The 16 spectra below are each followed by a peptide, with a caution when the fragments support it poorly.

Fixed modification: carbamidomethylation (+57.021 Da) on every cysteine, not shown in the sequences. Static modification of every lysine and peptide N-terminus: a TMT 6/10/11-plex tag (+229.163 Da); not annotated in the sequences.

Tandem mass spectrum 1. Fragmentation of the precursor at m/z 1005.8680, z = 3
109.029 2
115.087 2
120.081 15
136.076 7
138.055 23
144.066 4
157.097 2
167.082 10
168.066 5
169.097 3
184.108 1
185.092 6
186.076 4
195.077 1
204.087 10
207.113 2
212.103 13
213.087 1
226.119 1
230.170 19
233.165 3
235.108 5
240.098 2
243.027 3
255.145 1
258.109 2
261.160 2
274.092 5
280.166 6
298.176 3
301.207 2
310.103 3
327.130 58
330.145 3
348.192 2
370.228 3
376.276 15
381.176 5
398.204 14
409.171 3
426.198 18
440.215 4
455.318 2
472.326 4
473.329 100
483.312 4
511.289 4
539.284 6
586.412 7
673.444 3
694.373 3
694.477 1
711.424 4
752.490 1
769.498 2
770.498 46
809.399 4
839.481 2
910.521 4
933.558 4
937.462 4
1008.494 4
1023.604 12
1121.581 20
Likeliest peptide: AS(ph)LLDQALPNDVLFSSTYPSLPK as its M+1 isotope (0.98)
Calculated mass: 3013.5819 Da; Share of listed intensity explained: 79%
Interpreted peaks: 376.276 is y1 +K; 473.329 is y2 +P; 586.412 is y3 +L; 673.444 is y4 +S; 770.498 is y5 +P; 933.558 is y6 +Y; 301.207 is b1 +A; 694.373 is b4 +S(ph)LL; 809.399 is b5 +D; 937.462 is b6 +Q; 1008.494 is b7 +A; 1121.581 is b8 +L; 455.318 is y2-H2O; 752.490 is y5-H2O; 370.228 is b2-H3PO4; 483.312 is b3-H3PO4; 711.424 is b5-H3PO4; 839.481 is b6-H3PO4; 910.521 is b7-H3PO4; 1023.604 is b8-H3PO4; 440.215 is a2; 157.097 is internal-PS-CO; 167.082 is internal-PS-H2O; 184.108 is internal-PN-CO; 185.092 is internal-PS; 207.113 is internal-FS-CO; 212.103 is internal-PN; 233.165 is internal-LF-CO; 235.108 is internal-FS; 261.160 is internal-LF; 280.166 is internal-PSL-H2O; 298.176 is internal-PSL; 327.130 is internal-PND; 348.192 is internal-LFS; 426.198 is internal-PNDV; 539.284 is internal-PNDVL; 120.081 is immonium F; 136.076 is immonium Y; 230.170 is intact tag

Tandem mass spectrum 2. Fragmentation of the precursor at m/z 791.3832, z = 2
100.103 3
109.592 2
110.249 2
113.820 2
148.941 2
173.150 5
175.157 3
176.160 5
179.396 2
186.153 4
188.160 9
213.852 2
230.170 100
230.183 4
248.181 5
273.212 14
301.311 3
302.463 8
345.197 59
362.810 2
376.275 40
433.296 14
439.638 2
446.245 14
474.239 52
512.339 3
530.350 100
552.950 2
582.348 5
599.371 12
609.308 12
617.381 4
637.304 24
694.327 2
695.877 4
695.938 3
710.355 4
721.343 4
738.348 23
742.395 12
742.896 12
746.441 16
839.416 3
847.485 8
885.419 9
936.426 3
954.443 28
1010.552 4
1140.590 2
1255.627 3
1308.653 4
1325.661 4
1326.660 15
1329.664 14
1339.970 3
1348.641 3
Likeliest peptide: DEYTFS(ph)PGK (0.99)
Calculated mass: 1580.7529 Da; Share of listed intensity explained: 77%
Interpreted peaks: 376.275 is y1 +K; 433.296 is y2 +G; 530.350 is y3 +P; 345.197 is b1 +D; 474.239 is b2 +E; 637.304 is b3 +Y; 738.348 is b4 +T; 885.419 is b5 +F; 512.339 is y3-H2O; 599.371 is y4-H3PO4; 746.441 is y5-H3PO4; 847.485 is y6-H3PO4; 1010.552 is y7-H3PO4; 954.443 is b6-H3PO4; 446.245 is a2; 609.308 is a3; 710.355 is a4; 742.395 is precursor-H3PO4(2+); 230.170 is intact tag; 742.896 is precursor-H3PO4(2+) iso1

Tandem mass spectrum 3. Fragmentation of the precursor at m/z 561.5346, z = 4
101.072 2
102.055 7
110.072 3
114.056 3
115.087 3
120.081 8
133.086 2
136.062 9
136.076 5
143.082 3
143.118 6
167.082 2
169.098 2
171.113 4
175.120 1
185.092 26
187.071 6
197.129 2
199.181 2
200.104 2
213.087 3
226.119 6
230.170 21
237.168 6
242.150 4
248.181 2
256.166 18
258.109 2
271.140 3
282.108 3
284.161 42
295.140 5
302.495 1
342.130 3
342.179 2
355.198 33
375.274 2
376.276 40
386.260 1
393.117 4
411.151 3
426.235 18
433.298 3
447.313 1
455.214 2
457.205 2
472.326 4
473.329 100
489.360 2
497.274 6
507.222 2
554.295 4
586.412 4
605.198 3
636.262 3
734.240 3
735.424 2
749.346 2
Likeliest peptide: unidentified

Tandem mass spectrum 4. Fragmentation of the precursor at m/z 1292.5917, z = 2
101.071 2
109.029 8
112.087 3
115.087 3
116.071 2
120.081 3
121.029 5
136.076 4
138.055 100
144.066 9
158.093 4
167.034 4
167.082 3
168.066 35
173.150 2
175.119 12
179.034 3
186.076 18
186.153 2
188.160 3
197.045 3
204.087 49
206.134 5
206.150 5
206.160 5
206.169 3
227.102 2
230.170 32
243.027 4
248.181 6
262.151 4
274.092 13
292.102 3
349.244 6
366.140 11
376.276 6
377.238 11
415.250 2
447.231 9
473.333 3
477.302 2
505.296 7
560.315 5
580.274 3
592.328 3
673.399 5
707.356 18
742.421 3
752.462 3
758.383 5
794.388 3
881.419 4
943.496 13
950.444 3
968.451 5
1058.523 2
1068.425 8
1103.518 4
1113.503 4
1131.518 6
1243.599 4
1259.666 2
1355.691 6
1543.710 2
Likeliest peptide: FQSDSSSYPTVDSNS(ph)LLGQSR (0.85); or FQSDSSSYPTVDS(ph)NSLLGQSR (0.15)
Same sequence; the site is what is uncertain.
Calculated mass: 2583.1693 Da; Share of listed intensity explained: 36%
Interpreted peaks under the best match: 175.119 is y1 +R; 262.151 is y2 +S; 447.231 is y4 +GQ; 560.315 is y5 +L; 673.399 is y6 +L; 377.238 is b1 +F; 505.296 is b2 +Q; 592.328 is b3 +S; 707.356 is b4 +D; 794.388 is b5 +S; 881.419 is b6 +S; 968.451 is b7 +S; 1131.518 is b8 +Y; 1543.710 is b12; 158.093 is y1-NH3; 742.421 is y7-H3PO4; 943.496 is y9-H3PO4; 1058.523 is y10-H3PO4; 1355.691 is y13-H3PO4; 950.444 is b7-H2O; 1113.503 is b8-H2O; 349.244 is a1; 477.302 is a2; 1103.518 is a8; 1243.599 is precursor-H3PO4(2+); 101.071 is immonium Q; 112.087 is immonium R-NH3; 120.081 is immonium F; 136.076 is immonium Y; 230.170 is intact tag

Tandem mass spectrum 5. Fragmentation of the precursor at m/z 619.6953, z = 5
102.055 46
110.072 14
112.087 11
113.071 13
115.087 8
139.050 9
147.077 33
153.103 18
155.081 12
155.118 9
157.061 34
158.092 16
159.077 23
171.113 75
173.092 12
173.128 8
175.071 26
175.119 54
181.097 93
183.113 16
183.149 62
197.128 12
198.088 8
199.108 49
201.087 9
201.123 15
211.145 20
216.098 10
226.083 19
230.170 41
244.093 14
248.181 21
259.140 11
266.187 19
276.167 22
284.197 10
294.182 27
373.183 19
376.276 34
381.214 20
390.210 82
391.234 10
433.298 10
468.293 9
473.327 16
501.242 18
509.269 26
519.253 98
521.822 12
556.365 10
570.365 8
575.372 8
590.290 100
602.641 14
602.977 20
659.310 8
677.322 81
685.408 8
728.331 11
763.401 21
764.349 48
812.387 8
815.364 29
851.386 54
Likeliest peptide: no peptide assigned

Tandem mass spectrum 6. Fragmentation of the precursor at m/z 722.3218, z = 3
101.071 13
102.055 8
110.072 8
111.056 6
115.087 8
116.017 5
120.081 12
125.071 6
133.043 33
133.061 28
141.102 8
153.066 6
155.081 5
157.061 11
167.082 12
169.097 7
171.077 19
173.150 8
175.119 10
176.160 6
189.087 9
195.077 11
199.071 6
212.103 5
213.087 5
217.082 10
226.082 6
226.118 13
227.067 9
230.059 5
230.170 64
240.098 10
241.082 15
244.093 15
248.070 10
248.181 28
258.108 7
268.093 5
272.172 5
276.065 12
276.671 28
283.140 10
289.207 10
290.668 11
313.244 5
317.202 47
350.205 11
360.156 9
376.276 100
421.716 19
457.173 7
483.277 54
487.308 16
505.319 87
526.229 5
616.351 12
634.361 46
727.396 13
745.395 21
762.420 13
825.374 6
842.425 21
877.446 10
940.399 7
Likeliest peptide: SPS(ph)PFDCSTDQEEK (0.98)
Calculated mass: 2163.9437 Da; Share of listed intensity explained: 68%
Interpreted peaks: 376.276 is y1 +K; 505.319 is y2 +E; 634.361 is y3 +E; 762.420 is y4 +Q; 877.446 is y5 +D; 317.202 is b1 +S; 825.374 is b5; 940.399 is b6 +D; 487.308 is y2-H2O; 616.351 is y3-H2O; 745.395 is y4-NH3; 483.277 is b3-H3PO4; 727.396 is b5-H3PO4; 842.425 is b6-H3PO4; 289.207 is a1; 171.077 is internal-ST-H2O; 189.087 is internal-ST; 199.071 is internal-TD-H2O; 217.082 is internal-TD; 230.059 is internal-CS-H2O; 240.098 is internal-QE-H2O; 244.093 is internal-DQ; 248.070 is internal-CS; 258.108 is internal-QE; 276.065 is internal-DC; 360.156 is internal-PFD; 101.071 is immonium Q; 102.055 is immonium E; 120.081 is immonium F; 133.043 is immonium C(cam); 230.170 is intact tag

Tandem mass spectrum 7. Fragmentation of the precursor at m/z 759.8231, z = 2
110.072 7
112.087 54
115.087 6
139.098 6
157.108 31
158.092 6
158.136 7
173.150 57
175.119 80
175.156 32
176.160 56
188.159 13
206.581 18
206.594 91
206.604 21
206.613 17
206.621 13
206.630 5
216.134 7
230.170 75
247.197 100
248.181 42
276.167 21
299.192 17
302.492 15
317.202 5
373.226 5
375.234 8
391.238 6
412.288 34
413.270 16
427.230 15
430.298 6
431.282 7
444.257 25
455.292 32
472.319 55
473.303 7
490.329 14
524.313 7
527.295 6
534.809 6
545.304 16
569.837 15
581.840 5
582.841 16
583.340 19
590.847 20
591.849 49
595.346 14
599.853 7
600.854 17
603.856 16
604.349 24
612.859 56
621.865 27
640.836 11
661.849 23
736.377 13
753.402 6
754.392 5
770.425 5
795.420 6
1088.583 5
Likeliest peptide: none found

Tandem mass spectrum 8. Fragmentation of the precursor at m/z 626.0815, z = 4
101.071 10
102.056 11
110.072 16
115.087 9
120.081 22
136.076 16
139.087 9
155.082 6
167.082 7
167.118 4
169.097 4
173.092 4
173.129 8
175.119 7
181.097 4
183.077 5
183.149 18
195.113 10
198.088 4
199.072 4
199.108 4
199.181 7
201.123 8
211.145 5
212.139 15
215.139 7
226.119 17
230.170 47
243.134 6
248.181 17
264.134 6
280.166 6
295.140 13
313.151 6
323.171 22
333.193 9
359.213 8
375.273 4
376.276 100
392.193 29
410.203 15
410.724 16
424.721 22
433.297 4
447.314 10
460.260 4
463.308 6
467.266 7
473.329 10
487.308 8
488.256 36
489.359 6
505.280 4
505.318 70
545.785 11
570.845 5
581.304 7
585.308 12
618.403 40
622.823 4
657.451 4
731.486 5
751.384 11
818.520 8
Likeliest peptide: none found

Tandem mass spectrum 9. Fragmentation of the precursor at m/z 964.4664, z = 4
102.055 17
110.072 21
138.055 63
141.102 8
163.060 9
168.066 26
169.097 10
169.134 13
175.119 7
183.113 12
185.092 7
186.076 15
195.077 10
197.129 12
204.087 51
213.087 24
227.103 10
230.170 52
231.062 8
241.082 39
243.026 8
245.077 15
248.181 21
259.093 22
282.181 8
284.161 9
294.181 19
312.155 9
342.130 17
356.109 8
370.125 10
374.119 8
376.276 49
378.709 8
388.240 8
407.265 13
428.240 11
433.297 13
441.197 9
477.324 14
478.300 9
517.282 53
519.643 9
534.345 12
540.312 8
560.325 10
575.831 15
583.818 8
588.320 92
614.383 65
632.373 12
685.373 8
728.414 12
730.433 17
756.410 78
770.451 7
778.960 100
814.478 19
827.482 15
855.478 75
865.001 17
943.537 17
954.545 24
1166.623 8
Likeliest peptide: GTEAPAVVT(ph)EEEDDDEETAPPVIAPRPDHTK as its M+1 isotope (0.85); or GTEAPAVVTEEEDDDEET(ph)APPVIAPRPDHTK as its M+1 isotope (0.10)
Same sequence; the site is what is uncertain.
Calculated mass: 3852.8348 Da; Share of listed intensity explained: 74%
Interpreted peaks under the best match: 376.276 is y1 +K; 477.324 is y2 +T; 614.383 is y3 +H; 540.312 is y7(2+); 575.831 is y8(2+) +A; 632.373 is y9(2+) +I; 730.433 is y11(2+) +PV; 778.960 is y12(2+) +P; 519.643 is y12(3+); 814.478 is y13(2+) +A; 865.001 is y14(2+) +T; 388.240 is b2 +GT; 517.282 is b3 +E; 588.320 is b4 +A; 685.373 is b5 +P; 756.410 is b6 +A; 855.478 is b7 +V; 954.545 is b8 +V; 770.451 is y12-NH3(2+); 560.325 is a4; 728.414 is a6; 827.482 is a7; 141.102 is internal-AP-CO; 169.097 is internal-AP; 169.134 is internal-PV-CO; 185.092 is internal-PD-CO; 197.129 is internal-PV; 213.087 is internal-PD; 231.062 is internal-DD; 241.082 is internal-EE-H2O; 245.077 is internal-ED; 259.093 is internal-EE; 282.181 is internal-IAP; 294.181 is internal-PPV; 356.109 is internal-EED-H2O; 374.119 is internal-EED; 407.265 is internal-PPVI; 478.300 is internal-PPVIA; 102.055 is immonium E; 110.072 is immonium H; 230.170 is intact tag

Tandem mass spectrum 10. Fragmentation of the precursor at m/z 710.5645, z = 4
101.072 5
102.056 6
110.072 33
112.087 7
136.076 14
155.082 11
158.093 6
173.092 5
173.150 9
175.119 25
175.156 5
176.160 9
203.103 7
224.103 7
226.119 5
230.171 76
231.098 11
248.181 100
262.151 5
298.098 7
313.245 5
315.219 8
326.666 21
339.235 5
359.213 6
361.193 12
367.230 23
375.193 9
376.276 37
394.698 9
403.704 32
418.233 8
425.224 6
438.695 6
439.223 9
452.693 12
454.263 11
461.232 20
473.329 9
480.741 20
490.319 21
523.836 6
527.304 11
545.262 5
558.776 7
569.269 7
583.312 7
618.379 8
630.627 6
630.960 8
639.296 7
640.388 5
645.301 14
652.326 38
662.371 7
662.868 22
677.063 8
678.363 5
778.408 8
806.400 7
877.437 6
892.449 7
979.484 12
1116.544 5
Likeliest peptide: HSES(ph)PGATELNMCHSNCQNK (0.98)
Calculated mass: 2838.2290 Da; Share of listed intensity explained: 47%
Interpreted peaks: 376.276 is y1 +K; 490.319 is y2 +N; 618.379 is y3 +Q; 778.408 is y4 +C; 892.449 is y5 +N; 979.484 is y6 +S; 1116.544 is y7 +H; 558.776 is y7(2+); 367.230 is b1 +H; 454.263 is b2 +S; 452.693 is b6(2+); 652.326 is b4-H3PO4; 326.666 is b4-H3PO4(2+); 375.193 is b5-H3PO4(2+); 806.400 is b6-H3PO4; 403.704 is b6-H3PO4(2+); 877.437 is b7-H3PO4; 439.223 is b7-H3PO4(2+); 339.235 is a1; 226.119 is internal-PGA; 101.072 is immonium Q; 102.056 is immonium E; 110.072 is immonium H; 230.171 is intact tag

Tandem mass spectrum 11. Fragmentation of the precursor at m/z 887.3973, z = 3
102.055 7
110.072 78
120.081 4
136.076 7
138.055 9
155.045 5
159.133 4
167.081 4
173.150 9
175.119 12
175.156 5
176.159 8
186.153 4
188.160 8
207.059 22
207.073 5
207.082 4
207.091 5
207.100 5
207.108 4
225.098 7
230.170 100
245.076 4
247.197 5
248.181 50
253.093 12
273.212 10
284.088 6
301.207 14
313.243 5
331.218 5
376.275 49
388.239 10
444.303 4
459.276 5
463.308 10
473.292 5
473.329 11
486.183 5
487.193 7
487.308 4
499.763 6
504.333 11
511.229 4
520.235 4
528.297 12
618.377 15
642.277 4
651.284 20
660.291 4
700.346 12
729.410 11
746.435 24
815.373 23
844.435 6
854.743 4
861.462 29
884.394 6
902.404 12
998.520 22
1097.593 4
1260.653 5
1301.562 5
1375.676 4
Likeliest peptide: no confident match

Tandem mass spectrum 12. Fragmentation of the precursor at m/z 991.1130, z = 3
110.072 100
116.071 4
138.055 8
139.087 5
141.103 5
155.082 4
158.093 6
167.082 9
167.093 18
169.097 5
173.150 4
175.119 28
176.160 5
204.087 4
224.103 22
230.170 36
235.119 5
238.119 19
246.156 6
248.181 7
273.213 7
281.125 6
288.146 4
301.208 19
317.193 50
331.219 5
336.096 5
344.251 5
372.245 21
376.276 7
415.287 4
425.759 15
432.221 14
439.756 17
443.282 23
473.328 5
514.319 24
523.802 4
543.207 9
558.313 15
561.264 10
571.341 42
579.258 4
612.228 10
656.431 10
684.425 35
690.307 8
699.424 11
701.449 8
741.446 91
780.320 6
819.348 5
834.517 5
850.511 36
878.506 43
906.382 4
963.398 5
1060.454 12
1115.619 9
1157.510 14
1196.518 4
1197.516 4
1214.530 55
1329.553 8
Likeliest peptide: unknown

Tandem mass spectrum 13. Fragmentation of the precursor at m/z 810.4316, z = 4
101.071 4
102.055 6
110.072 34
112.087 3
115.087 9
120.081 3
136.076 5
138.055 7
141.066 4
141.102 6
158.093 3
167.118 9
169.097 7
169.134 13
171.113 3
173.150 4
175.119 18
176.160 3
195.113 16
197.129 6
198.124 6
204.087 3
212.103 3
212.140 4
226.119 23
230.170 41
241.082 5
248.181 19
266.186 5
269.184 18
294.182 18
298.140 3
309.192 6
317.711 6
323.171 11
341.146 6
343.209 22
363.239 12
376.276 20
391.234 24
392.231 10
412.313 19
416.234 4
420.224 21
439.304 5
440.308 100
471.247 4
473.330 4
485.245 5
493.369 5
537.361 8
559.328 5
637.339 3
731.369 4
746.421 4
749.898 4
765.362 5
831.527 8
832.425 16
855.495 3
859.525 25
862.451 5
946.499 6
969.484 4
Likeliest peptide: unknown

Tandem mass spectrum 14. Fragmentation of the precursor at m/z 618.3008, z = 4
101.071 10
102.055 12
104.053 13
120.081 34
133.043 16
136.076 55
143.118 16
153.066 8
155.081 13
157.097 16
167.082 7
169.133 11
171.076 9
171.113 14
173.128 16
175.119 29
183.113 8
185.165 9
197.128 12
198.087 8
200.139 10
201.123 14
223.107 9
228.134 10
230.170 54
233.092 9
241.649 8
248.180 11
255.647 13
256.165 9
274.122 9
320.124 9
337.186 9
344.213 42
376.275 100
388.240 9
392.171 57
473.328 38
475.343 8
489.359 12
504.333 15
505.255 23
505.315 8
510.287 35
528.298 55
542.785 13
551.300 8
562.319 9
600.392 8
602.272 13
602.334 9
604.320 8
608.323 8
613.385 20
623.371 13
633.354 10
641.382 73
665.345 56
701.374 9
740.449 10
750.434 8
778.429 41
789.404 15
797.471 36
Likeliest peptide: unknown

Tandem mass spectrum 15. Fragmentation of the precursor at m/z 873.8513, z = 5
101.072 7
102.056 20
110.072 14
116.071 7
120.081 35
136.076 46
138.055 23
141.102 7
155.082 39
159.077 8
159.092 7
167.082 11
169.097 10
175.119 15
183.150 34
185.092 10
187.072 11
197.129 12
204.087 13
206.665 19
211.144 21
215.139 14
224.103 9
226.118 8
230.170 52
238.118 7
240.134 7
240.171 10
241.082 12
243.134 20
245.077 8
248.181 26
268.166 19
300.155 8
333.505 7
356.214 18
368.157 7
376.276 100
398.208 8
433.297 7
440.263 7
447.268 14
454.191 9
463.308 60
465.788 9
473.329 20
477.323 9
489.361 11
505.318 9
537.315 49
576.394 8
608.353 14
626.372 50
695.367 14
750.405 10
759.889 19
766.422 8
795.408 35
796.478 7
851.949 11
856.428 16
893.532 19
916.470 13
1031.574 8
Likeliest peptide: unknown

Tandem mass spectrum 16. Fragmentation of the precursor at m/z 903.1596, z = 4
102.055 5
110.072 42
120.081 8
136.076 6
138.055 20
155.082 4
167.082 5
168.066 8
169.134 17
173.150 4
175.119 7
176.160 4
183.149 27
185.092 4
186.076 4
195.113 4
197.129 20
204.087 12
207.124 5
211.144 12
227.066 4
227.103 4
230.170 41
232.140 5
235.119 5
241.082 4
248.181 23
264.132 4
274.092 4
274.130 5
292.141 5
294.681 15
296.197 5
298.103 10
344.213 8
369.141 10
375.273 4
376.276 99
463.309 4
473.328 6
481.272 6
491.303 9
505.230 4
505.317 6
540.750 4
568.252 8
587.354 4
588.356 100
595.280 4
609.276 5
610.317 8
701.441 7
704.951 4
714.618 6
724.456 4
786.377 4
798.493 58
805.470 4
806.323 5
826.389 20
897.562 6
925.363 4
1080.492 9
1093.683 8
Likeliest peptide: unidentified

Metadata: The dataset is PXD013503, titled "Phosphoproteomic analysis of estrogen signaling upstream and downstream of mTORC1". Sample origin: Homo sapiens. Instrument = Q Exactive.